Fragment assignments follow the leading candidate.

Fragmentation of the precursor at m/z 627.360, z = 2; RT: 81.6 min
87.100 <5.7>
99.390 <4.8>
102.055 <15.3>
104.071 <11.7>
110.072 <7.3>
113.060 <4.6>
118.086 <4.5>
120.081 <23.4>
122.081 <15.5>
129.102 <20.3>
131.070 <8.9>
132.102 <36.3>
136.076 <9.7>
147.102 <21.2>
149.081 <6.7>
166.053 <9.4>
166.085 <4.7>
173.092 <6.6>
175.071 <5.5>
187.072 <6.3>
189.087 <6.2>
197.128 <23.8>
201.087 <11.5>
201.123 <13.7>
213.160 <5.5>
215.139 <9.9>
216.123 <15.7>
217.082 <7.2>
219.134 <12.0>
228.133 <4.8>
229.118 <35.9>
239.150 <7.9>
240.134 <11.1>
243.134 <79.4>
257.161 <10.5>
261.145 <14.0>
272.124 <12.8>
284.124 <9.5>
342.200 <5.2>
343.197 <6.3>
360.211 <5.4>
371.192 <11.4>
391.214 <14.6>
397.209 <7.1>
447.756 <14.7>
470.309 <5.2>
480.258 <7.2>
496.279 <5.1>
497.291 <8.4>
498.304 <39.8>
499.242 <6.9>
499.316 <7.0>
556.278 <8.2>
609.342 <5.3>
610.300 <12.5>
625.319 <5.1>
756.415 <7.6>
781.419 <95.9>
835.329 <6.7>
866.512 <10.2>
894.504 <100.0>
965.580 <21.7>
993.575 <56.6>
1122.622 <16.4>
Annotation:
imm(E) 102.055
y1 132.102
GE internal 187.072
EV-28 internal 201.123
VL internal 213.160
EV internal 229.118
y2-18 243.134
y2 261.145
PGE internal 284.124
y3-18 342.200
y3 360.211
b7^2+ 391.214
LPGE internal 397.209
b8^2+ 447.756
a4 470.309
PGEIV internal 496.279
b9^2+ 497.291
b4 498.304
PGEIVE internal 625.319
y7 756.415
b7 781.419
a8 866.512
b8 894.504
a9 965.580
b9 993.575
b10 1122.622
Best hit: REVLPGEIVEI
How sure: near certain, 99%
Modifications: none; Monoisotopic mass: 1252.7027 Da; Share of listed intensity explained: 63%; Cleavages seen: 5 of 10; Taxon: Homo sapiens

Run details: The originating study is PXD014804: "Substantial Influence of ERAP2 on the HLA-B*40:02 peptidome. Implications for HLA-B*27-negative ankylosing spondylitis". Sample from Homo sapiens. Experimental condition: strain: HMy2.C1R transfected with HLA-B*40:02; material: B lymphoblastoid cells; extract: HLA class I-bound peptides (W6/32 immunoaffinity, acid elution). The workflow contained no protease digestion step. Peptides were fragmented with HCD and the spectra were recorded on Q Exactive.